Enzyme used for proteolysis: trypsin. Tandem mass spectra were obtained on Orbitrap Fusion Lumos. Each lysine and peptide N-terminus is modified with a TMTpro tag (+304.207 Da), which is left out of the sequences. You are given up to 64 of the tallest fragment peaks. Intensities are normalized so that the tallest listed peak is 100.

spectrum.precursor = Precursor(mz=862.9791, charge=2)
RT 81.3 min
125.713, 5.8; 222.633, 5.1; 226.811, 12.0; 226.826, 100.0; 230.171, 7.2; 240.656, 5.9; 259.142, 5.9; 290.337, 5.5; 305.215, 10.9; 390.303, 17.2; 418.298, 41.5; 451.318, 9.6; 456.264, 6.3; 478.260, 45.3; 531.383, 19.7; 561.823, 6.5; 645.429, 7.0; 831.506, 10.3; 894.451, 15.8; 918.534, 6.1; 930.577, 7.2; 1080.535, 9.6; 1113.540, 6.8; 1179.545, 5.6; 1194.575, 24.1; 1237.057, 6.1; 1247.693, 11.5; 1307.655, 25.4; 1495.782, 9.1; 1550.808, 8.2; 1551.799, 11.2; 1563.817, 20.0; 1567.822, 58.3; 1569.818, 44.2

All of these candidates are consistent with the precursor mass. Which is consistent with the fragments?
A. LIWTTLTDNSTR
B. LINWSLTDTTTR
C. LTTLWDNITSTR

LINWSLTDTTTR, choice B. Count of matched b and y ions: 5 for A, 11 for B and 3 for C.

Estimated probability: 99%
Peak identities:
ion	m/z
y4	478.260
b1	418.298
y11	1307.655
y10	1194.575
b2	531.383
a1	390.303
y8	894.451
b8	1247.693
intact tag	305.215
b4	831.506
y9	1080.535
b3	645.429
b5	918.534
y2-NH3	259.142